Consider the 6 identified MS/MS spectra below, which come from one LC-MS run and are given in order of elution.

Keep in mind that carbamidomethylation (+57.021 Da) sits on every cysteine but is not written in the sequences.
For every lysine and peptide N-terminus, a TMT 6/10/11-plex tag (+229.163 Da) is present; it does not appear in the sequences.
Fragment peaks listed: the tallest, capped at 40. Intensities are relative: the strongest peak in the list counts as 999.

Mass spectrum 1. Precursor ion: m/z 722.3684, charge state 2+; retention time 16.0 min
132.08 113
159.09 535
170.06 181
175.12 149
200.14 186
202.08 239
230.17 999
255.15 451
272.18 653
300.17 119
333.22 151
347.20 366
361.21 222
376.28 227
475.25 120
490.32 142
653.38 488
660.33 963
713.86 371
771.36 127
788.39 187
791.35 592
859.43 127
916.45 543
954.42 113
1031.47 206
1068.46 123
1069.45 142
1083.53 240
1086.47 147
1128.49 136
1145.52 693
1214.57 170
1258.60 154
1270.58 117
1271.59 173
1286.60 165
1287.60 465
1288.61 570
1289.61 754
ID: MNNSDYNK (prob. 98%)
Annotated peaks:
132.08 113 ?
159.09 535 ?
170.06 181 ?
175.12 149 ?
200.14 186 ?
202.08 239 ?
230.17 999 cleaved tag
255.15 451 ?
272.18 653 ?
300.17 119 ?
333.22 151 a1+
347.20 366 ?
361.21 222 b1+
376.28 227 y1+
475.25 120 b2+
490.32 142 y2+
653.38 488 y3+
660.33 963 ?
713.86 371 precursor-NH3++
771.36 127 ?
788.39 187 ?
791.35 592 b5+
859.43 127 ?
916.45 543 ?
954.42 113 b6+
1031.47 206 ?
1068.46 123 b7+
1069.45 142 ?
1083.53 240 y7+
1086.47 147 ?
1128.49 136 ?
1145.52 693 ?
1214.57 170 ?
1258.60 154 ?
1270.58 117 ?
1271.59 173 ?
1286.60 165 ?
1287.60 465 ?
1288.61 570 ?
1289.61 754 ?

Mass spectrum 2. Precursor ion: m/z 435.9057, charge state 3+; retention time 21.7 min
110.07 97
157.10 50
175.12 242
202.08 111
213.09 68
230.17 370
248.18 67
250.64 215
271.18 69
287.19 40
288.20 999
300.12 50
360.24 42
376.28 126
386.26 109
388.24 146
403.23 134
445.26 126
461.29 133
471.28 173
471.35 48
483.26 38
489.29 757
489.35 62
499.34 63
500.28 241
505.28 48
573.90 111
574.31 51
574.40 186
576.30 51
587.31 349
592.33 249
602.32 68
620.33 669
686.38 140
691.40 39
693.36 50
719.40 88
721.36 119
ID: GTTMVSPDIR (prob. 99%)
Annotated peaks:
110.07 97 ?
157.10 50 ?
175.12 242 y1+
202.08 111 ?
213.09 68 int PD
230.17 370 cleaved tag
248.18 67 ?
250.64 215 y4++
271.18 69 y2-NH3+
287.19 40 b1+
288.20 999 y2+
300.12 50 int SPD
360.24 42 a2+
376.28 126 ?
386.26 109 ?
388.24 146 b2+
403.23 134 y3+
445.26 126 ?
461.29 133 a3+
471.28 173 b3-H2O+
471.35 48 ?
483.26 38 y4-NH3+
489.29 757 b3+
489.35 62 ?
499.34 63 ?
500.28 241 y4+
505.28 48 ?
573.90 111 ?
574.31 51 ?
574.40 186 ?
576.30 51 ?
587.31 349 y5+
592.33 249 a4+
602.32 68 b4-H2O+
620.33 669 b4+
686.38 140 y6+
691.40 39 a5+
693.36 50 ?
719.40 88 b5+
721.36 119 ?

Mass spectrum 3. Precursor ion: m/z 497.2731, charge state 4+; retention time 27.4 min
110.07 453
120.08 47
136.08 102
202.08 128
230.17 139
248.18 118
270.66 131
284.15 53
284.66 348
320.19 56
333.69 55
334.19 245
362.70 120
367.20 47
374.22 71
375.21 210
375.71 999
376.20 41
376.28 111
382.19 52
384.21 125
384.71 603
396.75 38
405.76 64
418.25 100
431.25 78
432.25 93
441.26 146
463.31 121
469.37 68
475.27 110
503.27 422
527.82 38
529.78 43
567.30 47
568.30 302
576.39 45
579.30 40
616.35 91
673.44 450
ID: GSEINDSPFHPISK (prob. 99%)
From protein: Magnesium chelatase (EG352_00665, A0AAD0YPE6)
Annotated peaks:
110.07 453 imm H
120.08 47 imm F
136.08 102 ?
202.08 128 ?
230.17 139 cleaved tag
248.18 118 ?
270.66 131 ?
284.15 53 ?
284.66 348 ?
320.19 56 ?
333.69 55 ?
334.19 245 ?
362.70 120 ?
367.20 47 ?
374.22 71 b2+
375.21 210 ?
375.71 999 ?
376.20 41 ?
376.28 111 y1+
382.19 52 int PFH
384.21 125 ?
384.71 603 ?
396.75 38 y5-H2O++
405.76 64 y5++
418.25 100 ?
431.25 78 ?
432.25 93 ?
441.26 146 ?
463.31 121 y2+
469.37 68 ?
475.27 110 a3+
503.27 422 b3+
527.82 38 y7++
529.78 43 ?
567.30 47 y13+++
568.30 302 ?
576.39 45 y3+
579.30 40 ?
616.35 91 b4+
673.44 450 y4+

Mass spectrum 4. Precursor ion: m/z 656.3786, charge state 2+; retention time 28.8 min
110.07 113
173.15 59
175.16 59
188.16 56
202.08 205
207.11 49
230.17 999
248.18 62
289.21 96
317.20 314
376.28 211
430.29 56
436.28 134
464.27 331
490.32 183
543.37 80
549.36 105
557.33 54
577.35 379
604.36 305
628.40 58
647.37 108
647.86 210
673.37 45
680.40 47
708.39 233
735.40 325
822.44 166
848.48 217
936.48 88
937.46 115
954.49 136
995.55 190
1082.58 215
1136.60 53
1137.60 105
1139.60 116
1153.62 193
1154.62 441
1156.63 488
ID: SFLMNNK (prob. 90%)
Annotated peaks:
110.07 113 ?
173.15 59 ?
175.16 59 ?
188.16 56 ?
202.08 205 ?
207.11 49 ?
230.17 999 cleaved tag
248.18 62 ?
289.21 96 a1+
317.20 314 b1+
376.28 211 y1+
430.29 56 ?
436.28 134 a2+
464.27 331 b2+
490.32 183 y2+
543.37 80 ?
549.36 105 a3+
557.33 54 ?
577.35 379 b3+
604.36 305 y3+
628.40 58 ?
647.37 108 precursor-H2O++
647.86 210 precursor-NH3++
673.37 45 ?
680.40 47 a4+
708.39 233 b4+
735.40 325 y4+
822.44 166 b5+
848.48 217 y5+
936.48 88 b6+
937.46 115 ?
954.49 136 ?
995.55 190 y6+
1082.58 215 ?
1136.60 53 ?
1137.60 105 ?
1139.60 116 ?
1153.62 193 ?
1154.62 441 ?
1156.63 488 ?

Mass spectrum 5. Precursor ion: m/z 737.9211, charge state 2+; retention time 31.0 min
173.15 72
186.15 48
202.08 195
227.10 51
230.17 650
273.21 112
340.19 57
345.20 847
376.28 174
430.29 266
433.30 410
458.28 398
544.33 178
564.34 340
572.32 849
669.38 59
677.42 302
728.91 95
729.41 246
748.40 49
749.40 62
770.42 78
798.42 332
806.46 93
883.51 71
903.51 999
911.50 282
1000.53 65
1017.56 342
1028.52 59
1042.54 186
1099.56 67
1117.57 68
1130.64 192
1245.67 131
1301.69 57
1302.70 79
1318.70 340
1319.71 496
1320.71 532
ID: DINPELMGK (prob. 99%)
Annotated peaks:
173.15 72 ?
186.15 48 ?
202.08 195 ?
227.10 51 int PE
230.17 650 cleaved tag
273.21 112 ?
340.19 57 int PEL
345.20 847 b1+
376.28 174 y1+
430.29 266 a2+
433.30 410 y2+
458.28 398 b2+
544.33 178 a3+
564.34 340 y3+
572.32 849 b3+
669.38 59 b4+
677.42 302 y4+
728.91 95 precursor-H2O++
729.41 246 precursor-NH3++
748.40 49 ?
749.40 62 ?
770.42 78 a5+
798.42 332 b5+
806.46 93 y5+
883.51 71 a6+
903.51 999 y6+
911.50 282 b6+
1000.53 65 y7-NH3+
1017.56 342 y7+
1028.52 59 ?
1042.54 186 b7+
1099.56 67 b8+
1117.57 68 ?
1130.64 192 y8+
1245.67 131 ?
1301.69 57 ?
1302.70 79 ?
1318.70 340 ?
1319.71 496 ?
1320.71 532 ?

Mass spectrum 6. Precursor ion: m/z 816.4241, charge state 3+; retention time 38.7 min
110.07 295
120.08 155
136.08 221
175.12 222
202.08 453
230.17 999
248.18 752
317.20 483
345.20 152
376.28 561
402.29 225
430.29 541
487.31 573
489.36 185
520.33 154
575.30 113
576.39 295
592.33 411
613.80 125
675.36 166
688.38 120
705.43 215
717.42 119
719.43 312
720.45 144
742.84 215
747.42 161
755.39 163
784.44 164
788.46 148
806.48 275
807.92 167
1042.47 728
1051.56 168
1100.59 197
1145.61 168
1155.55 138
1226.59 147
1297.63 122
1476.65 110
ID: SFQYGDDLAAVNMTESLK (prob. 99%)
From protein: VWFA domain-containing protein (EU348_07430, A0A411DKX5)
Annotated peaks:
110.07 295 ?
120.08 155 imm F
136.08 221 imm Y
175.12 222 ?
202.08 453 ?
230.17 999 cleaved tag
248.18 752 ?
317.20 483 b1+
345.20 152 ?
376.28 561 y1+
402.29 225 ?
430.29 541 ?
487.31 573 ?
489.36 185 y2+
520.33 154 ?
575.30 113 b3-NH3+
576.39 295 y3+
592.33 411 b3+
613.80 125 ?
675.36 166 ?
688.38 120 ?
705.43 215 y4+
717.42 119 ?
719.43 312 ?
720.45 144 ?
742.84 215 ?
747.42 161 ?
755.39 163 b4+
784.44 164 ?
788.46 148 ?
806.48 275 y5+
807.92 167 ?
1042.47 728 b7+
1051.56 168 y7+
1100.59 197 ?
1145.61 168 ?
1155.55 138 b8+
1226.59 147 b9+
1297.63 122 b10+
1476.65 110 ?

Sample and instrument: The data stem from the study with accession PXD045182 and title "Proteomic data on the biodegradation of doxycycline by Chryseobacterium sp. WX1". The sample comes from Chryseobacterium sp. P567. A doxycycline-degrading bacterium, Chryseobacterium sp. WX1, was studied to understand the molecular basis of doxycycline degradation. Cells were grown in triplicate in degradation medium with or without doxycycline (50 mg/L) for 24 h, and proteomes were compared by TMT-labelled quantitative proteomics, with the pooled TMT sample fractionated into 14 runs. Recorded for this sample: strain: WX1; material: cells; time: 24 h; medium: doxycycline degradation medium. The digestion used trypsin. Measured on Orbitrap Exploris 480 (HCD).